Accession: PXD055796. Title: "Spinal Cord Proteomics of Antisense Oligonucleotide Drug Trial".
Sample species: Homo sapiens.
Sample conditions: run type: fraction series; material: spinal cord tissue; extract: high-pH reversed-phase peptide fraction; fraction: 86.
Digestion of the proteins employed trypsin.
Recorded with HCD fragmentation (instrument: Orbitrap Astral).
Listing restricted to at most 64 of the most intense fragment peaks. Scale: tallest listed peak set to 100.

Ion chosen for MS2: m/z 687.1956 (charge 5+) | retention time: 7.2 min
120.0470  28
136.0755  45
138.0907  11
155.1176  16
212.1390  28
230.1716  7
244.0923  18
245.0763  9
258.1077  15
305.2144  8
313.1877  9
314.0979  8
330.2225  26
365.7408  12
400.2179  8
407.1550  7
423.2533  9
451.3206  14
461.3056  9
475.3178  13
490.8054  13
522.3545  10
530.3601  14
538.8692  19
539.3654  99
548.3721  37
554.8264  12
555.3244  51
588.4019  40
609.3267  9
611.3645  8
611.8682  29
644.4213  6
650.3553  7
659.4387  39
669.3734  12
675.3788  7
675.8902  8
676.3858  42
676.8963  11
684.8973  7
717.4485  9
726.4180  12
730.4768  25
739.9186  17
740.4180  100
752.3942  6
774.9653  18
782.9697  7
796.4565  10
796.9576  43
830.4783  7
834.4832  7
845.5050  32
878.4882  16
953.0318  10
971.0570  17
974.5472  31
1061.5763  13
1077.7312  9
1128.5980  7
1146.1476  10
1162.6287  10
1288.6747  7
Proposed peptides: {"[TMTpro]-K[TMTpro]NEELEQLYQDQEVPK[TMTpro]PK[TMTpro]": "high"}
Monoisotopic mass: 3430.9454 Da
Intensity explained: 50%
Cleavages seen: 13 of 17
Taxon: Homo sapiens
Residues the ladder does not order: K1-E3, Q12-E13, P15-K16
Fragment assignments:
120.0470  28 n/a
136.0755  45 Y immonium
138.0907  11 n/a
155.1176  16 n/a
212.1390  28 n/a
230.1716  7 n/a
244.0923  18 internal NE
245.0763  9 n/a
258.1077  15 internal EQ
305.2144  8 cleaved tag
313.1877  9 n/a
314.0979  8 n/a
330.2225  26 n/a
365.7408  12 n/a
400.2179  8 n/a
407.1550  7 internal YQD
423.2533  9 n/a
451.3206  14 y1
461.3056  9 n/a
475.3178  13 n/a
490.8054  13 b3 2+
522.3545  10 n/a
530.3601  14 y2-H2O
538.8692  19 n/a
539.3654  99 y4 2+
548.3721  37 y2
554.8264  12 n/a
555.3244  51 b4 2+
588.4019  40 n/a
609.3267  9 n/a
611.3645  8 n/a
611.8682  29 b5 2+
644.4213  6 y6-H2O 2+
650.3553  7 n/a
659.4387  39 n/a
669.3734  12 n/a
675.3788  7 n/a
675.8902  8 n/a
676.3858  42 b6 2+
676.8963  11 n/a
684.8973  7 n/a
717.4485  9 y7 2+
726.4180  12 n/a
730.4768  25 n/a
739.9186  17 n/a
740.4180  100 b7 2+
752.3942  6 n/a
774.9653  18 y8 2+
782.9697  7 n/a
796.4565  10 n/a
796.9576  43 b8 2+
830.4783  7 y9-NH3 2+
834.4832  7 n/a
845.5050  32 n/a
878.4882  16 b9 2+
953.0318  10 n/a
971.0570  17 n/a
974.5472  31 n/a
1061.5763  13 n/a
1077.7312  9 y4
1128.5980  7 b13 2+
1146.1476  10 n/a
1162.6287  10 n/a
1288.6747  7 n/a